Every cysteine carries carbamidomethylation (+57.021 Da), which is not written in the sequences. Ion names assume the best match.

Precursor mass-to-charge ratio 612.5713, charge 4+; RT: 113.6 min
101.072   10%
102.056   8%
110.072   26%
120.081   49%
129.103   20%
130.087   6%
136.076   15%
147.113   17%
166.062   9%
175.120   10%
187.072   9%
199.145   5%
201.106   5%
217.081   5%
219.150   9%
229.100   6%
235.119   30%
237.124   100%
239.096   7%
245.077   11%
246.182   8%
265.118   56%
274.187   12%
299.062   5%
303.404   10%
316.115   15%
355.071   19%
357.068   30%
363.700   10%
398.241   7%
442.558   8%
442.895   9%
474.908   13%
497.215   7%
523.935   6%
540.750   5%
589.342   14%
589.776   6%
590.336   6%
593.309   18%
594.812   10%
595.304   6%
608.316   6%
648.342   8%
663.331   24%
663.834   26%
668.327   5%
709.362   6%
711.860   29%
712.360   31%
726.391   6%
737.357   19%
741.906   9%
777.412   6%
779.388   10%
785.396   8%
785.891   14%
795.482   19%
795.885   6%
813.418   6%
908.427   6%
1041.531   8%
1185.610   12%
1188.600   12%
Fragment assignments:
175.12: y1
274.19: y2
1185.61: y10
593.31: y10 2+
741.91: y13 2+
608.32: b6
737.36: b7
709.36: a7
102.06: immonium E
Best candidate: RPEGPAEPMVVVPVDVEKEDVR [90%]
Elemental formula: C106H175N29O35S; Backbone bonds with an ion: 6 of 21; Source protein: Protein-tyrosine kinase 2-beta (PTK2B, Q14289); Protein positions: 18-39; Species: Homo sapiens

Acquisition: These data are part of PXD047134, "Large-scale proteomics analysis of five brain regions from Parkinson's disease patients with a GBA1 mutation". Derived from Homo sapiens. Sample conditions: material: brain tissue; clinical group: idiopathic Parkinson's disease. Proteins were cut into peptides with trypsin. Tandem mass spectra were obtained on Q Exactive HF by means of HCD fragmentation.